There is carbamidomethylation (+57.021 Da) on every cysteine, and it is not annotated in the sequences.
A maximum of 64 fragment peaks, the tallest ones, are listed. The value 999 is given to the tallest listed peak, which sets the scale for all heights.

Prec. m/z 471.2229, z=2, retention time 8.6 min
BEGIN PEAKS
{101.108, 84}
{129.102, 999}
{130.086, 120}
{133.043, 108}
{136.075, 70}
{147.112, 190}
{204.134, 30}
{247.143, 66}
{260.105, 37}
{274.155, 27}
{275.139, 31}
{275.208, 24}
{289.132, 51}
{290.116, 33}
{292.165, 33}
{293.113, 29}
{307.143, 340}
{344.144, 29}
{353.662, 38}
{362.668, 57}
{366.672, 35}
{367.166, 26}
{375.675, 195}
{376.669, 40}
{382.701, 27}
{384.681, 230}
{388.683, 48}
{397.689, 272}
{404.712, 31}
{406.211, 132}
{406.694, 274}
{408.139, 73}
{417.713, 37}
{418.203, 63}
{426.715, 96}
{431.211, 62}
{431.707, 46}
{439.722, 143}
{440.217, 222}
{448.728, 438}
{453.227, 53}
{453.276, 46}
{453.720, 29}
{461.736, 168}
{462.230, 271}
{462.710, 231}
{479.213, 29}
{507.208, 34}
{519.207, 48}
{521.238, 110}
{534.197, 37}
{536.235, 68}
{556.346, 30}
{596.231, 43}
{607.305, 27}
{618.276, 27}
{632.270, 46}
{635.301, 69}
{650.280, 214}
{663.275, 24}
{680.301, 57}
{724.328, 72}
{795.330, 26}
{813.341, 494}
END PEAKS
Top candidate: KYEDVCK (confident)
Modified residues: only the fixed ones
Source protein: Extradiol ring-cleavage dioxygenase class III enzyme subunit B domain-containing protein (AXG93_4273s1240, A0A176VEQ1)
Residues whose order the peaks leave open: none
Interpreted peaks:
BEGIN PEAKS
{101.108, 84} (a1+)
{129.102, 999} (y1-H2O+)
{130.086, 120} (y1-NH3+)
{133.043, 108} (imm C(cam))
{136.075, 70} (imm Y)
{147.112, 190} (y1+)
{204.134, 30} (?)
{247.143, 66} (?)
{260.105, 37} (b4-NH3++)
{274.155, 27} (b2-H2O+)
{275.139, 31} (b2-NH3+)
{275.208, 24} (?)
{289.132, 51} (y2-H2O+)
{290.116, 33} (y2-NH3+)
{292.165, 33} (b2+)
{293.113, 29} (?)
{307.143, 340} (y2+)
{344.144, 29} (internal-EDV)
{353.662, 38} (?)
{362.668, 57} (?)
{366.672, 35} (?)
{367.166, 26} (?)
{375.675, 195} (?)
{376.669, 40} (?)
{382.701, 27} (?)
{384.681, 230} (?)
{388.683, 48} (?)
{397.689, 272} (?)
{404.712, 31} (?)
{406.211, 132} (y3+)
{406.694, 274} (?)
{408.139, 73} (internal-YED)
{417.713, 37} (?)
{418.203, 63} (?)
{426.715, 96} (?)
{431.211, 62} (?)
{431.707, 46} (?)
{439.722, 143} (?)
{440.217, 222} (?)
{448.728, 438} (?)
{453.227, 53} (?)
{453.276, 46} (?)
{453.720, 29} (?)
{461.736, 168} (?)
{462.230, 271} (?)
{462.710, 231} (precursor-NH3++)
{479.213, 29} (?)
{507.208, 34} (internal-YEDV)
{519.207, 48} (b4-NH3+)
{521.238, 110} (y4+)
{534.197, 37} (?)
{536.235, 68} (b4+)
{556.346, 30} (?)
{596.231, 43} (?)
{607.305, 27} (a5+)
{618.276, 27} (b5-NH3+)
{632.270, 46} (y5-H2O+)
{635.301, 69} (b5+)
{650.280, 214} (y5+)
{663.275, 24} (?)
{680.301, 57} (?)
{724.328, 72} (?)
{795.330, 26} (b6+)
{813.341, 494} (y6+)
END PEAKS

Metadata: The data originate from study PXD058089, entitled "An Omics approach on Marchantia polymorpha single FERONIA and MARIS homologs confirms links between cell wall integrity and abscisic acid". The analysed material came from Marchantia polymorpha. Sample conditions: run type: fraction series; material: thallus with rhizoids; pooled conditions: Tak-1, Tak-2, Mpfer-1, Mpmri-1; extract: strong cation exchange fractionation; fraction: SCX fraction 7. The digestion used trypsin. Instrument and fragmentation method: Q Exactive Plus, HCD.